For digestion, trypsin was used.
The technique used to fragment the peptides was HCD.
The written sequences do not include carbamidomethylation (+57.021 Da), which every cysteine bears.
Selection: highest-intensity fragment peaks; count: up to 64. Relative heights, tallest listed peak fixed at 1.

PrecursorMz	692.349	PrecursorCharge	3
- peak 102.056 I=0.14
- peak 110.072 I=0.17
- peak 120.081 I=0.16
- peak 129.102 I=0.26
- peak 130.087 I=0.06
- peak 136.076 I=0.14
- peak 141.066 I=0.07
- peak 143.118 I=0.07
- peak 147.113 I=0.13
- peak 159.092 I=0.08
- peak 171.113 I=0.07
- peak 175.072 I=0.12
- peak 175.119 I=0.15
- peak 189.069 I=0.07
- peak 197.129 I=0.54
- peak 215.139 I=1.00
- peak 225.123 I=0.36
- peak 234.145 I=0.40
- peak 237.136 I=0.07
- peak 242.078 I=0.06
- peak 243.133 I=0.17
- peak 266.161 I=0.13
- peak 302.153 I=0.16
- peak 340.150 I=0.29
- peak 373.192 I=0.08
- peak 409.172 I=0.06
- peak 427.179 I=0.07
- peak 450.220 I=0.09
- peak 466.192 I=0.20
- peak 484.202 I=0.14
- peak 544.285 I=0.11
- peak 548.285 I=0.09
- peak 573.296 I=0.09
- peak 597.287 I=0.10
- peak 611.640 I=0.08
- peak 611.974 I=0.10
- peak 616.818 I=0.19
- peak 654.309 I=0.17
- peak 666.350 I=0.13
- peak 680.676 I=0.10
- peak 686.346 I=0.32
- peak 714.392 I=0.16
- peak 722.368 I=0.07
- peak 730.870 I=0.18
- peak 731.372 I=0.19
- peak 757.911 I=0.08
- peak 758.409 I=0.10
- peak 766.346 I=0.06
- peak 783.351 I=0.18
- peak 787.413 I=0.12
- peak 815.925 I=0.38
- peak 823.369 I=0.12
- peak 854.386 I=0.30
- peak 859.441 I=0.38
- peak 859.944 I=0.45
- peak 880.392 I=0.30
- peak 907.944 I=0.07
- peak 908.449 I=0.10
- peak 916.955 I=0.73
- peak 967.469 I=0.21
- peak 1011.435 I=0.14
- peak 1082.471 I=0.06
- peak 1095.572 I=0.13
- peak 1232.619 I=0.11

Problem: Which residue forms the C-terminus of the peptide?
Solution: That is lysine (K).

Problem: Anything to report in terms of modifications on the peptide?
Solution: Nope.

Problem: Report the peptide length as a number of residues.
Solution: A total of 19 residues.

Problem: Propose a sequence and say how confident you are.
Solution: ELDSGLEVHKIAEGFSESK, 0.99

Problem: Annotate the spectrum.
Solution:
ion	m/z
a2+	215.139
y17++	916.955
y16++ isotope	859.944
y2+	234.145
y16++	859.441
y15++	815.925
b2-H2O+	225.123
p-H2O+++	686.346
y8+	854.386
b3-H2O+	340.150
y1-H2O+	129.102
y9+	967.469
y11++	616.818
y13++ isotope	731.372
y13++	730.870
y7+	783.351
b2+	243.133
y6+	654.309
immonium H	110.072
immonium F	120.081
a1+	102.056
b5-H2O+	484.202
internal HK	266.161
y1+	147.113
y12++	666.350
y10+	1095.572
y14++	787.413
y11+	1232.619
y17+++ isotope	611.974
y5+	597.287
y17-NH3++	908.449
y16+++	573.296
y4+	450.220
y10++	548.285
y17+++	611.640
internal GL-CO	143.118
y17-H2O++	907.944
b4-H2O+	427.179
internal VH	237.136
internal GL	171.113
y1-NH3+	130.087